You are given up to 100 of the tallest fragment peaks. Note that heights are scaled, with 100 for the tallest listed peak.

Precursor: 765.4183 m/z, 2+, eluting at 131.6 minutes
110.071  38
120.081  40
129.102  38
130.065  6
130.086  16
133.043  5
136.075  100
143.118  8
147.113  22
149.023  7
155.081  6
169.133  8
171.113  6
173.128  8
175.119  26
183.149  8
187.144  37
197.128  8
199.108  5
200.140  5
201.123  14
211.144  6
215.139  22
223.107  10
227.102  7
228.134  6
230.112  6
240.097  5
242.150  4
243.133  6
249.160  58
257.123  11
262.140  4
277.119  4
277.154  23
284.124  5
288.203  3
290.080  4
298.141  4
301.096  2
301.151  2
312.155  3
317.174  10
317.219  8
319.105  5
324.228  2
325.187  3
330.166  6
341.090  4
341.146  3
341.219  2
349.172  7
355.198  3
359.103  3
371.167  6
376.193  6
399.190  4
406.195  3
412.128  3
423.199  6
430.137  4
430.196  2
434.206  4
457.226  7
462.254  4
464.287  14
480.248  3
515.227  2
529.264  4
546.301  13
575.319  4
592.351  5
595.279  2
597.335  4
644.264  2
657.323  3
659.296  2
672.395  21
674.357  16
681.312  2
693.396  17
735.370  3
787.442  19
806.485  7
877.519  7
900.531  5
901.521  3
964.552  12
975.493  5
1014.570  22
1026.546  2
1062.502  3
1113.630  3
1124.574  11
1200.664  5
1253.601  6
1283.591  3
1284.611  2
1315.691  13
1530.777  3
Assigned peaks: 175.119 [y1 +R], 376.193 [y3 +SN], 546.301 [y5 +GL], 674.357 [y6 +Q], 787.442 [y7 +L], 900.531 [y8 +L], 1014.570 [y9 +N], 1113.630 [y10 +V], 1200.664 [y11 +S], 1315.691 [y12 +D], 215.139 [b2 +TL], 330.166 [b3 +D], 529.264 [y5-NH3], 657.323 [y6-NH3], 197.128 [b2-H2O], 312.155 [b3-H2O], 399.190 [b4-H2O], 187.144 [a2], 301.151 [internal SVN], 341.219 [internal NLL]
What it could be: {"TLDSVNLLQGLSNR": "99%"}
Backbone bonds with an ion: 10 of 13
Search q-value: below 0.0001
Protein match: Putative p53 regulated pa26 nuclear protein sestrin (A0A3Q0KPB5)
Position in protein: 16-29
Neutral mass: 1528.822 Da
Order not fixed by the main ion series: T1-L2, G10-L11, S12-N13

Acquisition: The specimen is from Schistosoma mansoni. The sample: material: male posterior third (back end); time: adult, 45 days after mouse infection; sex: male. The peptides come from proteins digested with trypsin.